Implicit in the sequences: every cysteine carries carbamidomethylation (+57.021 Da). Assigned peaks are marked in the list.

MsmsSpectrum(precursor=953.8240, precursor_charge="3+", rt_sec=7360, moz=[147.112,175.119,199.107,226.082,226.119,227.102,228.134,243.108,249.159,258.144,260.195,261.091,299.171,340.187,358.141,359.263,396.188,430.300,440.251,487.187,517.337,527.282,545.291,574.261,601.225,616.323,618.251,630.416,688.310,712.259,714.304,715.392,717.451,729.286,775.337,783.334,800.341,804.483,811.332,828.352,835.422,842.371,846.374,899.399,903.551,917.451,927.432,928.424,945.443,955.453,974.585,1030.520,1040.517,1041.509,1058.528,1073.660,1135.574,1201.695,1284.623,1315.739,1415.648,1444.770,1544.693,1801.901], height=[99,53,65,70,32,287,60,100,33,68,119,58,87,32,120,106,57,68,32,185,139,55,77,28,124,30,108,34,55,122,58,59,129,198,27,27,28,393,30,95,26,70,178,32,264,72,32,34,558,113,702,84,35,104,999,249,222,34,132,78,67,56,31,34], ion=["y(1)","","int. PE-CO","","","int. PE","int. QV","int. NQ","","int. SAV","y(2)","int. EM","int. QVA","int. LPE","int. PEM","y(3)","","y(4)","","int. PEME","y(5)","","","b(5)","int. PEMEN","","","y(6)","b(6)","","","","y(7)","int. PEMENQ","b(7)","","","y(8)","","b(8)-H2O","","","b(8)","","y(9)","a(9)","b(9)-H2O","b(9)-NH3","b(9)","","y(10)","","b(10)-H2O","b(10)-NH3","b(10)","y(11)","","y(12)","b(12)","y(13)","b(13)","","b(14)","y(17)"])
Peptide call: KGEQMNSAVLPEMENQVAVSSLSAVIK
How sure: 99%
Lower-ranked matches: none close
Modified residues: none; Mass error: -0.6 ppm; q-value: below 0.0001; Source protein: DNA mismatch repair protein Msh2 (MSH2, P43246); Protein's organism: Homo sapiens; Neutral mass: 2858.450 Da; Order taken from the database: K1-M5, P11-E12

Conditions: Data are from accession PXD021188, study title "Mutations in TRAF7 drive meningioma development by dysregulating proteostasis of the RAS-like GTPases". Taxonomy: Homo sapiens. The sample: material: primary meningeal cells; extract: tryptic digest, total proteome. Proteolytic enzyme: trypsin. MS instrument: Q Exactive HF.